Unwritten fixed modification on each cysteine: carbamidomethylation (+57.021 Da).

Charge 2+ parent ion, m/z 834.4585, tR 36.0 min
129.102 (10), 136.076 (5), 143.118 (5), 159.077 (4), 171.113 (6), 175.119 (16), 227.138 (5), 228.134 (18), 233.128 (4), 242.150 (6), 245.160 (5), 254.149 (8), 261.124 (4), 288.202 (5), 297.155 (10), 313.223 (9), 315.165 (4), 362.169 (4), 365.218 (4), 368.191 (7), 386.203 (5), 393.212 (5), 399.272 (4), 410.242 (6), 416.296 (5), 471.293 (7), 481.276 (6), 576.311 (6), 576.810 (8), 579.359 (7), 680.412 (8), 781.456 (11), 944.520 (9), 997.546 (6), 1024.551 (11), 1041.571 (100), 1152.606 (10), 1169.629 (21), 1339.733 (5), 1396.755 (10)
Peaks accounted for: 136.076: Y immonium, 143.118: internal LG-CO, 159.077: b2, 171.113: internal LG, 175.119: y1, 228.134: internal LGG, 233.128: internal PY-CO, 242.150: internal LQ, 254.149: b3-H2O, 261.124: internal PY, 288.202: y2, 315.165: internal SLGG, 362.169: internal PYT, 368.191: b5-H2O, 386.203: b5, 393.212: internal TYK, 399.272: y3-NH3, 416.296: y3, 481.276: b6-H2O, 576.311: y9-H2O++, 576.810: y9-NH3++, 579.359: y4, 680.412: y5, 781.456: y6, 944.520: y7, 1024.551: y8-NH3, 1041.571: y8, 1152.606: y9-NH3, 1169.629: y9, 1339.733: y11, 1396.755: y12
Shortlist: {"ASLGGLQPYTTYKLR": "confident, 99%"}
PTMs: none
Elemental formula: C76H122N20O22
Precursor mass error: -1.1 ppm
Intensity explained: 84%
Backbone bonds with an ion: 13 of 14
Measured neutral mass: 1666.902 Da
Residues the ladder does not order: A1-S2

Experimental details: Fragmentation | HCD. Source: synthetic peptides.